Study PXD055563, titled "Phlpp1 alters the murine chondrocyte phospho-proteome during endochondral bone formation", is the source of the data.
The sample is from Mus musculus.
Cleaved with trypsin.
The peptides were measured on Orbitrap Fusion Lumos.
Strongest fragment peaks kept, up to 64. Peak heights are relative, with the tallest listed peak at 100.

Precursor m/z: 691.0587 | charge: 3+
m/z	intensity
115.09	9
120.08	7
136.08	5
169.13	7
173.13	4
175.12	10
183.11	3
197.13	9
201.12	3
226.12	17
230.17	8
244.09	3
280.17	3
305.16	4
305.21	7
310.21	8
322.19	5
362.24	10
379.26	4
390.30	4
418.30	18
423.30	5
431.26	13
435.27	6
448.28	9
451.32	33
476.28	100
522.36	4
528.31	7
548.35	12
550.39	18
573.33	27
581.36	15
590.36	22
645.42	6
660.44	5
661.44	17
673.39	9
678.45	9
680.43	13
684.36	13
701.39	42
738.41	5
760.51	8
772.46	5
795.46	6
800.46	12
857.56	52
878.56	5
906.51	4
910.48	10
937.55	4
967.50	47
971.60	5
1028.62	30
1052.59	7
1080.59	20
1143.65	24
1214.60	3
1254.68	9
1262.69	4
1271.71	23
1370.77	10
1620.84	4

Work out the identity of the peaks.
* 175.12 = y1 +R
* 322.19 = y2 +F
* 435.27 = y3 +L
* 548.35 = y4 +L
* 661.44 = y5 +I
* 760.51 = y6 +V
* 857.56 = y7 +P
* 971.60 = y8 +N
* 1028.62 = y9 +G
* 1143.65 = y10 +D
* 1271.71 = y11 +Q
* 1370.77 = y12 +V
* 362.24 = b1 +[+304.2071]-G
* 476.28 = b2 +N
* 573.33 = b3 +P
* 701.39 = b4 +Q
* 800.46 = b5 +V
* 1214.60 = b9
* 305.16 = y2-NH3
* 1254.68 = y11-NH3
* 684.36 = b4-NH3
* 448.28 = a2
* 673.39 = a4
* 772.46 = a5
* 169.13 = internal-PV-CO
* 197.13 = internal-PV
* 226.12 = internal-PQ
* 244.09 = internal-QD
* 310.21 = internal-PVI
* 423.30 = internal-PVIL
* 120.08 = Imm-F
* 305.21 = cleaved tag

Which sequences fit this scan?
[+304.2071]-GNPQVQDGNPVILLFR (high, 99%)

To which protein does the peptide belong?
Aladin (Aaas, P58742), residues 417 to 432.

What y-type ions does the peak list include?
y1, y2, y3, y4, y5, y6, y7, y8, y9, y10, y11 and y12.